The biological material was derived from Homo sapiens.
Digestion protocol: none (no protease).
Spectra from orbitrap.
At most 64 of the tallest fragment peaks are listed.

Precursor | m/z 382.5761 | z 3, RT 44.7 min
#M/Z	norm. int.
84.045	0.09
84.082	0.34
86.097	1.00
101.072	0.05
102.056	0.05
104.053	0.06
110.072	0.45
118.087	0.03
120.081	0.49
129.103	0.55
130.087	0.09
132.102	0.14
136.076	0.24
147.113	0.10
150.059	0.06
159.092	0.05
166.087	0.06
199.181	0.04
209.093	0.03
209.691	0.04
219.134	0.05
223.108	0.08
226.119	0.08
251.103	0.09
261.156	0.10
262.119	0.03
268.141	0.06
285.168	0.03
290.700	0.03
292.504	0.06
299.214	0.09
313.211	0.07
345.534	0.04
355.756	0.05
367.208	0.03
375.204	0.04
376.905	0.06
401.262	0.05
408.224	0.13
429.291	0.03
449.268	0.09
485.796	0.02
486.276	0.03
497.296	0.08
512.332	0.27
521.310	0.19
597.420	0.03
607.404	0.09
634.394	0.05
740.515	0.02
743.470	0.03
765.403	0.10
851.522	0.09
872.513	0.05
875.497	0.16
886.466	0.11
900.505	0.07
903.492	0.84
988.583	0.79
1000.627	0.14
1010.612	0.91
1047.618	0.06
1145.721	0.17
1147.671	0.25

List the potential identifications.
QRVKILFNK (secure)

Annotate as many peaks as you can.
ion	m/z
imm(Q-NH3)	84.045
imm(K-NH3)	84.082
imm(L/I)	86.097
a1	101.072
imm(F)	120.081
y1-H2O	129.103
y1-NH3	130.087
y1	147.113
y2	261.156
b2-NH3	268.141
b2	285.168
b5^2+	313.211
b3-NH3	367.208
internal-LFN	375.204
prec-NH3^3+	376.905
y3	408.224
b4	512.332
y4	521.310
b5-H2O	607.404
y5	634.394
y8-NH3	1000.627
prec	1145.721

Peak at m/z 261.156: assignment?
The peak at m/z 261.156 is the ion y2, which here means the last 2 residues (NK), charge 1+.

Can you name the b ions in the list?
b2, b4 and b5.

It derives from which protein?
Polypyrimidine tract-binding protein 1 (PTBP1, P26599), residues 391 to 399.